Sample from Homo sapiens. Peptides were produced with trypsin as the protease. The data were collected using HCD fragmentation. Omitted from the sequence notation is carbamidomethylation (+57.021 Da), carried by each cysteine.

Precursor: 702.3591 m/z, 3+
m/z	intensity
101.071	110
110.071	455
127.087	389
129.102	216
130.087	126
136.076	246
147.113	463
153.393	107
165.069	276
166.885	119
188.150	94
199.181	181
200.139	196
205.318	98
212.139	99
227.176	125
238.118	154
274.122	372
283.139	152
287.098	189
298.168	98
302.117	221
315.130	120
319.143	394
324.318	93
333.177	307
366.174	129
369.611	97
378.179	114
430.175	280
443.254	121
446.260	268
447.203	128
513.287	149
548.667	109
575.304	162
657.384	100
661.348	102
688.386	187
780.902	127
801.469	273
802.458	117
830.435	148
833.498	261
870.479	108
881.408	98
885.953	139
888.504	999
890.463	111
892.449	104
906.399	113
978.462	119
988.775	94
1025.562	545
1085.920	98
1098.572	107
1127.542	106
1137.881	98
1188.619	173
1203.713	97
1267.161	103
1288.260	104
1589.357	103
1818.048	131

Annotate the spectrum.
101.07 -> Imm-Q; 110.07 -> Imm-H; 129.10 -> y1-H2O; 130.09 -> y1-NH3; 136.08 -> Imm-Y; 147.11 -> y1; 199.18 -> int. LL-CO; 227.18 -> int. LL; 302.12 -> b2-NH3; 319.14 -> b2; 333.18 -> y3; 430.18 -> b3-NH3; 446.26 -> y4; 447.20 -> b3; 513.29 -> y9++; 575.30 -> y5; 688.39 -> y6; 801.47 -> y7; 888.50 -> y8; 1025.56 -> y9; 1188.62 -> y10

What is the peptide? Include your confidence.
(carb)-M(ox)KQVEELYHSLLELGEK
Probability correct: 99%

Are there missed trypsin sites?
It contains 1, located after K2.

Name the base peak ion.
Ion: y8. m/z: 888.504. Corresponds to the last 8 residues (SLLELGEK), charge 1+.